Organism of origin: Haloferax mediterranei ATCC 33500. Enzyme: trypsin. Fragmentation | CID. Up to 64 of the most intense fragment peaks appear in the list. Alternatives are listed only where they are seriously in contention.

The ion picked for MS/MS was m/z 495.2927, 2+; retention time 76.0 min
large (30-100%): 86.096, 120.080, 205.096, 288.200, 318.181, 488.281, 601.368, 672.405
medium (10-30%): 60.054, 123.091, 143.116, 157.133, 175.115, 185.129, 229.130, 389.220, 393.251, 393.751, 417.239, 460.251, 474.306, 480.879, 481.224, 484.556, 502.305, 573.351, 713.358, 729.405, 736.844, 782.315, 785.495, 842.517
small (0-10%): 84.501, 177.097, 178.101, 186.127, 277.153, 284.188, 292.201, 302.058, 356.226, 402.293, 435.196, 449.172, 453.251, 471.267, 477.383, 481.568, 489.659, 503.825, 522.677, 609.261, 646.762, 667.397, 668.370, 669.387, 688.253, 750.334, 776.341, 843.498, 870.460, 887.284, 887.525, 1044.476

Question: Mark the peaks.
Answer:
y2	288.200
y3	417.239
y4	488.281
y5	601.368
y6	672.405
y7	785.495
y7 2+	393.251
y8	842.517
b2	205.096
b3	318.181
b4	389.220
b5	502.305
b6	573.351
a5	474.306
internal-LA-CO	157.133
internal-LA	185.129
imm. L/I	86.096
imm. F	120.080

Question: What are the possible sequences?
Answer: FGLALAEIR
Match probability: 99%

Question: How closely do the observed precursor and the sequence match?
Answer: The theoretical m/z is 495.2926, which gives an error of +0.3 ppm.